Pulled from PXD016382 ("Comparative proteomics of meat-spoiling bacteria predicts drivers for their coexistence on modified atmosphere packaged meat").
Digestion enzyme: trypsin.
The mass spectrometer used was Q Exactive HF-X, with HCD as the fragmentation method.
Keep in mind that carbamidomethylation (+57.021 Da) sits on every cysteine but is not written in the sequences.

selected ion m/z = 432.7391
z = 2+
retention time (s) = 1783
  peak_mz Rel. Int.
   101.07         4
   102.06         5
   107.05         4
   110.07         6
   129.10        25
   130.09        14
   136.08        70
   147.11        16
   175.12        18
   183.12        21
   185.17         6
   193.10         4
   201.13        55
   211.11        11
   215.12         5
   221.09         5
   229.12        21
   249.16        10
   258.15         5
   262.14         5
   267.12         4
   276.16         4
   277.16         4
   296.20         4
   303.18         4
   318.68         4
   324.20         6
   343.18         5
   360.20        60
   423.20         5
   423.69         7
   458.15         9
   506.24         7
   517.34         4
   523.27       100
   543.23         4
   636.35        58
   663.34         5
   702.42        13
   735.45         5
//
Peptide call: EVIYGQR
Conf.: 99%
Modifications: none
Molecular formula: C38H61N11O12
Theoretical neutral mass: 863.4501 Da
Precursor mass error: +15.6 ppm
Matched intensity: 73%
Backbone bonds with an ion: 5 of 6
Organism: Brochothrix thermosphacta
Neutral mass: 863.464 Da
Identified fragments:
| m/z | ion |
|---|---|
| 101.07 | imm(Q) |
| 102.06 | a1 |
| 136.08 | imm(Y) |
| 175.12 | y1 |
| 193.10 | int YG-CO |
| 201.13 | a2 |
| 211.11 | b2-H2O |
| 221.09 | int YG |
| 229.12 | b2 |
| 249.16 | int IY-CO |
| 262.14 | y4^2+ |
| 277.16 | int IY |
| 303.18 | y2 |
| 318.68 | y5^2+ |
| 324.20 | b3-H2O |
| 343.18 | y3-NH3 |
| 360.20 | y3 |
| 506.24 | y4-NH3 |
| 523.27 | y4 |
| 636.35 | y5 |